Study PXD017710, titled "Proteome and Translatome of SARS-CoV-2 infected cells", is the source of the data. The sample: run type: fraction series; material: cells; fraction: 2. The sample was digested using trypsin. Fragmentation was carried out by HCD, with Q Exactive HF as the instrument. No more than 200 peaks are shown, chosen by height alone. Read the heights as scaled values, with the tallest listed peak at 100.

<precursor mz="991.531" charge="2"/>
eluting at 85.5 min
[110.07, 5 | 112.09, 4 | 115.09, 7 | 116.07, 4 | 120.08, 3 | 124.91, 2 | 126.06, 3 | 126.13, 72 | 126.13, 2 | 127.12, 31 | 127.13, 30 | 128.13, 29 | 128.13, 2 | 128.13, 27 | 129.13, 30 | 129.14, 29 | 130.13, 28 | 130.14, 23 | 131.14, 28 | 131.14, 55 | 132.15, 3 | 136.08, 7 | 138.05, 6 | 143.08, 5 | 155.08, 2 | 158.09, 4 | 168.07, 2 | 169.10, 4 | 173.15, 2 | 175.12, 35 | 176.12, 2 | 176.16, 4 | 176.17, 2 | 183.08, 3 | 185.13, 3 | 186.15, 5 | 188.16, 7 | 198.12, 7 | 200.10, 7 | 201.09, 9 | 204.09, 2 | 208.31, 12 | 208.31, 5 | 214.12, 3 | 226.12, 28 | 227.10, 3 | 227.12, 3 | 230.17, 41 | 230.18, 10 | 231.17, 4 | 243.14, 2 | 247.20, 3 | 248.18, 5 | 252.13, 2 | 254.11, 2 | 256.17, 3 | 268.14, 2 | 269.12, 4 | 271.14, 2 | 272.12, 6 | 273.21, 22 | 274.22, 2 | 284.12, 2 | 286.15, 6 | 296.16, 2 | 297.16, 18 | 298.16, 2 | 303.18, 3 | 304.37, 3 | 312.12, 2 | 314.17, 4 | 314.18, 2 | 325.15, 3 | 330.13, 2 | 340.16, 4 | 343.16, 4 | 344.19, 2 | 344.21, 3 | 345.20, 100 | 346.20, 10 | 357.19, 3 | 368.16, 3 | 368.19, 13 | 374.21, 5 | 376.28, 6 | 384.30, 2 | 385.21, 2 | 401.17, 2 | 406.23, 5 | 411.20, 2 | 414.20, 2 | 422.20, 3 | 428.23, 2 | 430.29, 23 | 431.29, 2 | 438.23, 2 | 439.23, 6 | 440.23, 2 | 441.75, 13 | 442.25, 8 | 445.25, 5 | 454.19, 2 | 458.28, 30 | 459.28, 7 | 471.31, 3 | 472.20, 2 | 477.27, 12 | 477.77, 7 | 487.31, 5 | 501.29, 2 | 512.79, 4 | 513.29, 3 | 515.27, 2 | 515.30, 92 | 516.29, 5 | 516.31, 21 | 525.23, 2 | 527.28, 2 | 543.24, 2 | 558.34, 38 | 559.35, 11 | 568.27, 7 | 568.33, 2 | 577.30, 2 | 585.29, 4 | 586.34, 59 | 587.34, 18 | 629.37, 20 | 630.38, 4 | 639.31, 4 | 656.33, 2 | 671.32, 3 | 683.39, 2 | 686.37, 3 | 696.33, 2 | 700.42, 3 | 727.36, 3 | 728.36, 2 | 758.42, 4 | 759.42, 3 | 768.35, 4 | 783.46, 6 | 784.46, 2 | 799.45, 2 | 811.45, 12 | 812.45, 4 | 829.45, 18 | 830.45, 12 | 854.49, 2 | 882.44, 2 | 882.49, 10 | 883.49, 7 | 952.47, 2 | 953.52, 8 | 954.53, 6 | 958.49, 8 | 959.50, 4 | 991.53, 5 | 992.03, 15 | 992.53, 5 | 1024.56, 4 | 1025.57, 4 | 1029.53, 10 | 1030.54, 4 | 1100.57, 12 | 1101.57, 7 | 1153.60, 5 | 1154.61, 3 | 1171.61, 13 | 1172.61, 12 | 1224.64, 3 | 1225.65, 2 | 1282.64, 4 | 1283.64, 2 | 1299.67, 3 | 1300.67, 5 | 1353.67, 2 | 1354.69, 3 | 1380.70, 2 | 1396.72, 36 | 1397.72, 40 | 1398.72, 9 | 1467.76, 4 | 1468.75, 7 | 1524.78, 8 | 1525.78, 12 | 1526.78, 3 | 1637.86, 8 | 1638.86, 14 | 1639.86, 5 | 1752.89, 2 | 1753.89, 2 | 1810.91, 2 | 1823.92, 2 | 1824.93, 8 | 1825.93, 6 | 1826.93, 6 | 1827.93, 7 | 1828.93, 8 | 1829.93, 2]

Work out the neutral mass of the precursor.
Result 1981.047 Da; calc: (m/z − 1.00728) × 2.

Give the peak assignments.
y1+ +R = 175.12, y2+ +Q = 303.18, y3+ +A = 374.21, y4+ +A = 445.25, y5+ +A = 516.29, y6+ +L = 629.37, y7+ +E = 758.42, y8+ +A = 829.45, y9+ +E = 958.49, y10+ +A = 1029.53, y10++ = 515.27, y11+ +A = 1100.57, y12+ +A = 1171.61, y13+ +Q = 1299.67, y14+ +P = 1396.72, y15+ +A = 1467.76, y16+ +G = 1524.78, y17+ +L = 1637.86, b1+ +[+229.1629]-D = 345.20, b2+ +L = 458.28, b3+ +G = 515.30, b4+ +A = 586.34, b5+ +P = 683.39, b6+ +Q = 811.45, b7+ +A = 882.49, b8+ +A = 953.52, b9+ +A = 1024.56, b10+ +E = 1153.60, b11+ +A = 1224.64, b12+ +E = 1353.67, y1-NH3+ = 158.09, y2-NH3+ = 286.15, y3-NH3+ = 357.19, y4-NH3+ = 428.23, y12-H2O++ = 577.30, y13-NH3+ = 1282.64, b4-H2O+ = 568.33, a2+ = 430.29, a3+ = 487.31, a4+ = 558.34, a6+ = 783.46, a7+ = 854.49, p++ = 991.53, int AA-CO = 115.09, int AA = 143.08, int AP = 169.10, int AE-H2O = 183.08, int LA = 185.13, int PQ-CO = 198.12, int QA = 200.10, int AE = 201.09, int AAA = 214.12, int PQ = 226.12, int AAE-H2O = 254.11, int LAA = 256.17, int QAA = 271.14, int AAE = 272.12, int AEL-H2O = 296.16, int APQ = 297.16, int EAE-H2O = 312.12, int AEL = 314.17, int EAE = 330.13, int AAAE = 343.16, int APQA = 368.19, int AELA = 385.21, int AEAE = 401.17, int PQAAA = 439.23, int PQAAAE = 568.27, R-NH3 immonium = 112.09, intact tag = 230.17, reporter = 126.13, reporter = 126.13, reporter = 127.12, reporter = 127.13, reporter = 128.13, reporter = 128.13, reporter = 128.13, reporter = 129.13, reporter = 129.14, reporter = 130.13, reporter = 130.14, reporter = 131.14, reporter = 131.14, reporter isotope = 132.15, y1+ isotope = 176.12, int PQ isotope = 227.12, intact tag isotope = 231.17, int APQ isotope = 298.16, b1+ isotope = 346.20, a2+ isotope = 431.29, int PQAAA isotope = 440.23, b2+ isotope = 459.28, b3+ isotope = 516.31, a4+ isotope = 559.35, b4+ isotope = 587.34, y6+ isotope = 630.38, y7+ isotope = 759.42, a6+ isotope = 784.46, b6+ isotope = 812.45, y8+ isotope = 830.45, b7+ isotope = 883.49, b8+ isotope = 954.53, y9+ isotope = 959.50, b9+ isotope = 1025.57, y10+ isotope = 1030.54, y11+ isotope = 1101.57, b10+ isotope = 1154.61, y12+ isotope = 1172.61, b11+ isotope = 1225.65, y13-NH3+ isotope = 1283.64, y13+ isotope = 1300.67, y14+ isotope = 1397.72, y14+ 2nd isotope = 1398.72, y15+ isotope = 1468.75, y16+ isotope = 1525.78, y16+ 2nd isotope = 1526.78, y17+ isotope = 1638.86, y17+ 2nd isotope = 1639.86

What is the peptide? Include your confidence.
[+229.1629]-DLGAPQAAAEAELAAAQR
P(correct): 0.99
Lower-ranked matches: n/a

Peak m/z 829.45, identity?
m/z 829.45 = y8+; the last 8 residues (AELAAAQR), charge 1+.